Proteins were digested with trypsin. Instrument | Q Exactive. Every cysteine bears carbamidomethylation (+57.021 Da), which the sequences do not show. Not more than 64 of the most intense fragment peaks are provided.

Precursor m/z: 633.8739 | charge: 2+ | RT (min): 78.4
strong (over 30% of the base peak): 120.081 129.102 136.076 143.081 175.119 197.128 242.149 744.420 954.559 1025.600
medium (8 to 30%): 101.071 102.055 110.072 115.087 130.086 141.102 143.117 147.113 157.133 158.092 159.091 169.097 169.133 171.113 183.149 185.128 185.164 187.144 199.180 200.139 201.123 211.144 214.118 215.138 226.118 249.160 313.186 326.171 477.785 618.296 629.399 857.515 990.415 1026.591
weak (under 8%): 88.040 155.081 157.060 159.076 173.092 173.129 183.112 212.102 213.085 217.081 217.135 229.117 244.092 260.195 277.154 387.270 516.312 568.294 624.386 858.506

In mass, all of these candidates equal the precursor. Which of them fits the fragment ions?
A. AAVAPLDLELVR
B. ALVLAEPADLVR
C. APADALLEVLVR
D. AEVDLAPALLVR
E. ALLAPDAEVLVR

A = AAVAPLDLELVR.

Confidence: 99%
Fragment assignments: 88.040 [imm(D)], 102.055 [imm(E)], 115.087 [a2], 143.081 [b2], 158.092 [y1-NH3], 175.119 [y1], 242.149 [b3], 313.186 [b4], 326.171 [internal PLD], 387.270 [y3], 477.785 [y8++], 516.312 [y4], 568.294 [internal PLDLE], 629.399 [y5], 744.420 [y6], 857.515 [y7], 954.559 [y8], 1025.600 [y9]